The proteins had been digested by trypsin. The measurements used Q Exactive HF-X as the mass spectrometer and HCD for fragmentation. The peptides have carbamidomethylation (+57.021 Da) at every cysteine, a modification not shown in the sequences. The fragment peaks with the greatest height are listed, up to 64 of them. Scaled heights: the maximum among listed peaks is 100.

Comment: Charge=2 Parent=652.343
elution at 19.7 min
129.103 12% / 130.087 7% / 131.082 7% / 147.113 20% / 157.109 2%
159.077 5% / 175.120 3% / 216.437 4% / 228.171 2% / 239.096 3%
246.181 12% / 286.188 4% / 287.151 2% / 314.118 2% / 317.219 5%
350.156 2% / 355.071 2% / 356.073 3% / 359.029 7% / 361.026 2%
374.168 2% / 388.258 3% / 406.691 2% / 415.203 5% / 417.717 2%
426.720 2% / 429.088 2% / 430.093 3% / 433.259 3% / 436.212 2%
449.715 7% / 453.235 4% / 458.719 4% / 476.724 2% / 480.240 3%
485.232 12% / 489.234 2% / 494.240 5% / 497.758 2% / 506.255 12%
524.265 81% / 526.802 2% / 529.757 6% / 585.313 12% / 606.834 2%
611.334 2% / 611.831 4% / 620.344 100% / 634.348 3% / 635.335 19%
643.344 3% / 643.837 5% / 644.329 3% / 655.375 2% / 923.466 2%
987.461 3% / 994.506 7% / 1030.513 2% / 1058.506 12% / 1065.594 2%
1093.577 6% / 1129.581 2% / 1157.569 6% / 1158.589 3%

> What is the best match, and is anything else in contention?
RAATNAPM(ox)SAAVK (99%)

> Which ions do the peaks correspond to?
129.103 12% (y1-H2O) / 130.087 7% (y1-NH3) / 131.082 7% (?) / 147.113 20% (y1) / 157.109 2% (?)
159.077 5% (?) / 175.120 3% (?) / 216.437 4% (?) / 228.171 2% (y2-H2O) / 239.096 3% (?)
246.181 12% (y2) / 286.188 4% (?) / 287.151 2% (?) / 314.118 2% (?) / 317.219 5% (y3)
350.156 2% (?) / 355.071 2% (?) / 356.073 3% (?) / 359.029 7% (?) / 361.026 2% (?)
374.168 2% (?) / 388.258 3% (y4) / 406.691 2% (b8-NH3++) / 415.203 5% (b8++) / 417.717 2% (?)
426.720 2% (?) / 429.088 2% (?) / 430.093 3% (?) / 433.259 3% (?) / 436.212 2% (?)
449.715 7% (b9-H2O++) / 453.235 4% (?) / 458.719 4% (b9++) / 476.724 2% (?) / 480.240 3% (?)
485.232 12% (b10-H2O++) / 489.234 2% (?) / 494.240 5% (b10++) / 497.758 2% (?) / 506.255 12% (?)
524.265 81% (?) / 526.802 2% (?) / 529.757 6% (b11++) / 585.313 12% (b6) / 606.834 2% (?)
611.334 2% (?) / 611.831 4% (?) / 620.344 100% (precursor-CH4SO++) / 634.348 3% (?) / 635.335 19% (?)
643.344 3% (precursor-H2O++) / 643.837 5% (precursor-NH3++) / 644.329 3% (?) / 655.375 2% (y7-CH4SO) / 923.466 2% (b10-CH4SO)
987.461 3% (b10) / 994.506 7% (b11-CH4SO) / 1030.513 2% (a11) / 1058.506 12% (b11) / 1065.594 2% (?)
1093.577 6% (b12-CH4SO) / 1129.581 2% (y12-H2O) / 1157.569 6% (b12) / 1158.589 3% (?)

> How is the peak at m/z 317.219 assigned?
The ion at m/z 317.219 is y3, corresponding to the last 3 residues (AVK), charge 1+.

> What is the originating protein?
MRPL25 domain-containing protein (Esi_0058_0050, D7G4S4), residues 211 to 223.

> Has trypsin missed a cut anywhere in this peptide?
1: after R1.

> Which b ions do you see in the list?
b6, b8, b9, b10, b11 and b12.